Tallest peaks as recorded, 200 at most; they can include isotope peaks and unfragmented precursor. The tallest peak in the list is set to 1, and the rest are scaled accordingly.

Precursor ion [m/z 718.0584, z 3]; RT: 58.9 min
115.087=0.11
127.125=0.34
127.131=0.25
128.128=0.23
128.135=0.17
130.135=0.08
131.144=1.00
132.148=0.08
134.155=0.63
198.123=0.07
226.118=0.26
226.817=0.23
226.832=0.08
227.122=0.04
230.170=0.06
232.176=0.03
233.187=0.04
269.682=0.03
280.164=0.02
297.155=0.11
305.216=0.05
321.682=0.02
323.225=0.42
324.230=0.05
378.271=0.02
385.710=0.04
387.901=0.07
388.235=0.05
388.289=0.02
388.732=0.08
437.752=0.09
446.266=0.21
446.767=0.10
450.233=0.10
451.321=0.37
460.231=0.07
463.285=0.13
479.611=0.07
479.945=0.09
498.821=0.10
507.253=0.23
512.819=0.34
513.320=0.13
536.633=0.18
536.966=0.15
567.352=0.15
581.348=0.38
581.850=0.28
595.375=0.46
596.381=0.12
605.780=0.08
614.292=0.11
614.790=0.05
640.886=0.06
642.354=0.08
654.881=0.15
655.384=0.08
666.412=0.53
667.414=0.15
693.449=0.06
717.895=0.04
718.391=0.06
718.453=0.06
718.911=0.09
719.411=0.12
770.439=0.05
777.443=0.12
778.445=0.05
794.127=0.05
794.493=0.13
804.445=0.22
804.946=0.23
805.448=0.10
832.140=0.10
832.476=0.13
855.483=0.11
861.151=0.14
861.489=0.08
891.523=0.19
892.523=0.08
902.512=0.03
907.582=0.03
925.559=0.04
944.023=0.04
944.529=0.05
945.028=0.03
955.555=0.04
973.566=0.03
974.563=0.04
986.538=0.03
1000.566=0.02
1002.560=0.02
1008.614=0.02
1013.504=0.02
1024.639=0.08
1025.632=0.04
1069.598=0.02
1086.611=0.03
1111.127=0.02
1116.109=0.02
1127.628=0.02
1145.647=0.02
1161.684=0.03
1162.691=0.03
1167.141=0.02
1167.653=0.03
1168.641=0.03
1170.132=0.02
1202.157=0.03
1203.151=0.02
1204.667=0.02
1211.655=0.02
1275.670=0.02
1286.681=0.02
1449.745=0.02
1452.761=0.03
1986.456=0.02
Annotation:
451.321 y1
693.449 y3
794.493 y4
907.582 y5
642.354 b3
321.682 b3²⁺
385.710 b4²⁺
450.233 b5²⁺
1013.504 b6
507.253 b6²⁺
614.292 b8-H2O²⁺
305.216 tag ion
127.125 reporter
127.131 reporter
128.128 reporter
128.135 reporter
130.135 reporter
131.144 reporter
132.148 reporter
134.155 reporter
614.790 b8-H2O²⁺ 13C
Top hit: (tmtpro)-HAEQENMTLTELK(tmtpro)
Reliability: secure, 99%
Monoisotopic mass: 2151.1491 Da | Bond coverage: 8 of 12

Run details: Digestion enzyme: trypsin. Instrument of acquisition: Orbitrap Fusion Lumos.